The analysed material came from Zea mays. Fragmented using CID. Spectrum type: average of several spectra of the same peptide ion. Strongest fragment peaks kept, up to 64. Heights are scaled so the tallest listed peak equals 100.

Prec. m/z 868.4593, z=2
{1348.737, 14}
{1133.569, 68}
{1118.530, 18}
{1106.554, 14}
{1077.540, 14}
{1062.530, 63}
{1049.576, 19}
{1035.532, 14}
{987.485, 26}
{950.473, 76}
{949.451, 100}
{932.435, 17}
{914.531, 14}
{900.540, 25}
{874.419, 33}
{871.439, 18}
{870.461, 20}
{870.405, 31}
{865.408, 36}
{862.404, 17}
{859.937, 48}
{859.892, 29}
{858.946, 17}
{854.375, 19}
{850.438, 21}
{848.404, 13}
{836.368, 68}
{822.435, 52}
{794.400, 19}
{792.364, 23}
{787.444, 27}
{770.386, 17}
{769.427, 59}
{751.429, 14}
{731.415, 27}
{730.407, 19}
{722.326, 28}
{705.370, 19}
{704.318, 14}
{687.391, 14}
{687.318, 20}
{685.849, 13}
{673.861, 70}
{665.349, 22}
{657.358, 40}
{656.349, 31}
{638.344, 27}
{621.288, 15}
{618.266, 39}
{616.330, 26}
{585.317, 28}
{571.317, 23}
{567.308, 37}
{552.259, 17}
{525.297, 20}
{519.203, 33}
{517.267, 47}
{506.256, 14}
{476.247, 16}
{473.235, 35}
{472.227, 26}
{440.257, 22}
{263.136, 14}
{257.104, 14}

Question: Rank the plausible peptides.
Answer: SLSTTLAIINTDDKPF
Probability correct: 99%
Other possibilities: none close

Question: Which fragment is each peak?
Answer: y(2) (263.14), b(5)-H2O (472.23), y(4) (506.26), b(6)-H2O (585.32), y(5) (621.29), b(7)-H2O (656.35), y(12)-H2O++ (665.35), y(6)-H2O (704.32), y(6) (722.33), b(8)-H2O (769.43), b(8) (787.44), y(7) (836.37), parent-NH3++ (859.94), b(9) (900.54), y(8)-NH3 (932.44), y(8) (949.45), y(9) (1062.53), y(10) (1133.57)

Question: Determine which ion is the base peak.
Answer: The peak at m/z 949.451 is the ion y(8), which here means the last 8 residues (INTDDKPF), charge 1+.